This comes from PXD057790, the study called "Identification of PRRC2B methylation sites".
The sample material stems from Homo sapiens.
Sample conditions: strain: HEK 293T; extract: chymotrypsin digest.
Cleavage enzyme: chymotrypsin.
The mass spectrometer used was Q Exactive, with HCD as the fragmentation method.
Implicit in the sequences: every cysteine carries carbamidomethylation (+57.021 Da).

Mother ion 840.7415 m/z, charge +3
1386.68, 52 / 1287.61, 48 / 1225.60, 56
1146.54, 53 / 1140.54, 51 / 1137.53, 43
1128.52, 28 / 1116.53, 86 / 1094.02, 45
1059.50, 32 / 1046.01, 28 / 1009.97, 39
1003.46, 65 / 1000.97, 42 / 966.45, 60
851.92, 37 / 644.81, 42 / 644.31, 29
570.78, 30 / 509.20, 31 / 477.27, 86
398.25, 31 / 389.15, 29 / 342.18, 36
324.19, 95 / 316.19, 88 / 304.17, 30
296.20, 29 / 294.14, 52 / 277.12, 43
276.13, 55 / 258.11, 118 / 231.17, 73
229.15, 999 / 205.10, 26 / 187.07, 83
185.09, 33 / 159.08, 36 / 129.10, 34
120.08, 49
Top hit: DAAMEDLTRLKETIDNN[+0.9840]SVSSPL - 50%; or DAAMEDLTRLKETIDN[+0.9840]NSVSSPL - 50%
Taxon: Homo sapiens
Identified fragments (top candidate): 229.15 y2 | 258.11 b3 | 316.19 y3 | 1116.53 b10 | 187.07 b2 | 1003.46 b9 | 966.45 b17(2+) | 1146.54 b21(2+) | 1386.68 y13-H2O | 1094.02 b20-H2O(2+) | 1137.53 b21-H2O(2+) | 1000.97 b18-H2O(2+) | 1009.97 b18(2+) | 851.92 b15(2+) | 159.08 a2 | 185.09 int SP | 1059.50 b19(2+) | 389.15 b4